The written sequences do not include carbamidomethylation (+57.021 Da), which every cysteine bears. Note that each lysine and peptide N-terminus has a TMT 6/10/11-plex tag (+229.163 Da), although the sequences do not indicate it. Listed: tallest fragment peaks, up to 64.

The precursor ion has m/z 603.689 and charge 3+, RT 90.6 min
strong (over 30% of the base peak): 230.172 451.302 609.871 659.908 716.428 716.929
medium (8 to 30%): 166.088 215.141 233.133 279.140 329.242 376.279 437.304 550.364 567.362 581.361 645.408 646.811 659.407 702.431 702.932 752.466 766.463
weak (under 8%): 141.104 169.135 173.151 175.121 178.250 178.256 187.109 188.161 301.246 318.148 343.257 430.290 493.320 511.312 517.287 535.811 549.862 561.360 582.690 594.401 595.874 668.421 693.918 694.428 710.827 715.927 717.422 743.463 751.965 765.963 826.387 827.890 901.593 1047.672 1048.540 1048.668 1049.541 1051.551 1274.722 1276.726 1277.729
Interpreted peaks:
215.141	y2-64
230.172	tag ion
279.140	y2
301.246	a1
318.148	PYG internal
329.242	b1
430.290	b2
451.302	b4^2
581.361	b6^2
609.871	b7^2
659.407	b8^2
659.908	b8^2 iso1
716.428	b9^2
716.929	b9^2 iso1
765.963	b10^2
766.463	b10^2 iso1
901.593	b4
Best match: VTNKPYGVNVM(ox)L
Certainty: confident, 99%
PTMs: oxidation on M11
Formula: C76[13C]8H139N17[15N]2O22S
Monoisotopic mass: 1808.0272 Da
Matched intensity: 61%
Bonds covered: 8 of 11
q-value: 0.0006
Protein's organism: Desulfitobacterium hafniense
Precursor neutral mass: 1808.045 Da
Residues whose order the peaks leave open: N3-K4, P5-Y6, M11-L12

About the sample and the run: Taxon: Desulfitobacterium hafniense DCB-2. Recorded for this sample: strain: DCB-2; material: cells; extract: OFF-Gel peptide fraction; fraction: 12. Proteins were proteolysed with trypsin. Run on Orbitrap Fusion Lumos, fragmented with HCD.